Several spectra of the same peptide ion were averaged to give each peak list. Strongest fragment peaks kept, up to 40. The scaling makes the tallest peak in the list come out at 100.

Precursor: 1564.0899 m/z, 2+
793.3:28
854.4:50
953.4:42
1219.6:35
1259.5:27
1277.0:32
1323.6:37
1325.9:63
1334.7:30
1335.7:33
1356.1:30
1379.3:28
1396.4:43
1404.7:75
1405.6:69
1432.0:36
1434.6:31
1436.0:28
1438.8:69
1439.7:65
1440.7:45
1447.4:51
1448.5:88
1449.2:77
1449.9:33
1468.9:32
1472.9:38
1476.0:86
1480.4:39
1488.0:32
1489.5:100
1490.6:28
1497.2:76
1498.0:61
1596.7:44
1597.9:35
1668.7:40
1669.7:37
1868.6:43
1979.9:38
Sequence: (+28.03)-VHDDDEDVS(+79.97)S(+79.97)EDENETHNSNAVYYK(+28.03) - 0.45 / (+28.03)-VHDDDEDVSS(+79.97)EDENETHNS(+79.97)NAVYYK(+28.03) - 0.10 / (+28.03)-VHDDDEDVS(+79.97)SEDENETHNS(+79.97)NAVYYK(+28.03) - 0.10 / (+28.03)-VHDDDEDVSS(+79.97)EDENET(+79.97)HNSNAVYYK(+28.03) - 0.05
Explained peaks under the best match:
1596.7	y13
1432.0	y23^2+
854.4	b7
953.4	b8
1259.5	y20^2+ or a10

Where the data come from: The material is from Arabidopsis thaliana. Fragmentation method: CID. Fragments were measured at unit resolution, so match them within 0.5 m/z.